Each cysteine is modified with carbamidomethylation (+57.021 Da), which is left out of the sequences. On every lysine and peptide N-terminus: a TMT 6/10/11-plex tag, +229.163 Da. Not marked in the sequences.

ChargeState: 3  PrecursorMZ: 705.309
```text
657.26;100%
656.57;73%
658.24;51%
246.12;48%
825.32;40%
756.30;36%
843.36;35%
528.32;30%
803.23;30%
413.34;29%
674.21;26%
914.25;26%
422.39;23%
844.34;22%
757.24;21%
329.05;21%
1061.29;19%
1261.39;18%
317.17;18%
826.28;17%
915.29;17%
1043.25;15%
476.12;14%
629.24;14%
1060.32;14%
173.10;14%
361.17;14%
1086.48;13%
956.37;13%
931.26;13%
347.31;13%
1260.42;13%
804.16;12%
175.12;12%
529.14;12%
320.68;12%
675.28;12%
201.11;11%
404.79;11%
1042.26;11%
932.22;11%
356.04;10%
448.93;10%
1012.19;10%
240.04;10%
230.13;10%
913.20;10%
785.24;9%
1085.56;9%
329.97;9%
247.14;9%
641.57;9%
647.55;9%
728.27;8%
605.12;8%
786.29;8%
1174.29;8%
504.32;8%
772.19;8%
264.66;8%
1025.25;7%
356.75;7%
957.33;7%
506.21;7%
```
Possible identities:
1) SPNEVSLEQES[+79.9663]EDDAR, 99%
Chemical formula: C79[13C]4H134N22[15N]O39P; Calculated monoisotopic mass: 2112.9051 Da; Matched intensity: 56%; Bond coverage: 13 of 15; Protein match: FERM, ARHGEF and pleckstrin domain-containing protein 2 (FARP2, O94887); Residues: 876-891
Fragment assignments: 175.12 y(1); 246.12 y(2); 361.17 y(3); 476.12 y(4); 605.12 y(5); 772.19 y(6); 317.17 b(1); 528.32 b(3); 264.66 b(3)++; 657.26 b(4); 756.30 b(5); 843.36 b(6); 956.37 b(7); 1085.56 b(8); 674.21 y(6)-H3PO4; 803.23 y(7)-H3PO4; 506.21 y(8)-H2O++; 1060.32 y(9)-H3PO4; 1260.42 y(11)-H3PO4; 825.32 b(6)-H2O; 629.24 a(4); 529.14 b(3) 13C; 658.24 b(4) 13C; 675.28 y(6)-H3PO4 13C; 757.24 b(5) 13C; 804.16 y(7)-H3PO4 13C; 826.28 b(6)-H2O 13C; 844.34 b(6) 13C; 957.33 b(7) 13C

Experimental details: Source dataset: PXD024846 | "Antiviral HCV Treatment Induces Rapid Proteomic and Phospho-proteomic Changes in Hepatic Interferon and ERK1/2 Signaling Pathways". The sample was sourced from Homo sapiens. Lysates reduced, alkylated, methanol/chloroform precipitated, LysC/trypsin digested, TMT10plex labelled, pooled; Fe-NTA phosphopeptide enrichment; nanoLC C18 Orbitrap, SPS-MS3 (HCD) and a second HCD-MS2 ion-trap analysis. Recorded for this sample: material: liver biopsy; clinical group: chronic hepatitis C virus infection; treatment: before and after direct-acting antiviral therapy mixed in TMT plex. Spectrometer: Orbitrap Fusion. Expect fragment mass errors of up to 0.5 m/z.